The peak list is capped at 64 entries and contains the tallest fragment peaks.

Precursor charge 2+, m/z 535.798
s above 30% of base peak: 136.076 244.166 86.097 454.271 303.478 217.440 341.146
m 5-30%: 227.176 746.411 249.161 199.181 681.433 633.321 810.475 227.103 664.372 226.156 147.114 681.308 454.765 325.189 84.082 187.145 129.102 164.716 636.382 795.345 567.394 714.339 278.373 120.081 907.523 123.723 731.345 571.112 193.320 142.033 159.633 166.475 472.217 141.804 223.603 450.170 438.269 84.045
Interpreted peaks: y1+ (147.114); y2+ (244.166); y5+ (567.394); y6+ (681.433); y7+ (810.475); y8+ (907.523); y8++ (454.271); b6+ (714.339); y1-H2O+ (129.102); y2-H2O+ (226.156); internal NPL (325.189); internal PEN (341.146); internal PENPLL (664.372); imm(E-H2O) (84.045); imm(K-NH3) (84.082); imm(L/I) (86.097); imm(Y) (136.076)
Leading candidate: YPENPLLPK
Match confidence: confident, 99%
Modifications: none
Calculated monoisotopic mass: 1069.5808 Da
Share of listed intensity explained: 52%
Bond coverage: 7 of 8
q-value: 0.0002
Species: Drosophila melanogaster
Observed mass: 1069.581 Da
Residues whose order the peaks leave open: P5-L6

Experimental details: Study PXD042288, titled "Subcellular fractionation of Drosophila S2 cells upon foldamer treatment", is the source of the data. Sample origin: Drosophila melanogaster. Digested with trypsin. Tandem mass spectra were obtained on Q Exactive HF by means of HCD fragmentation.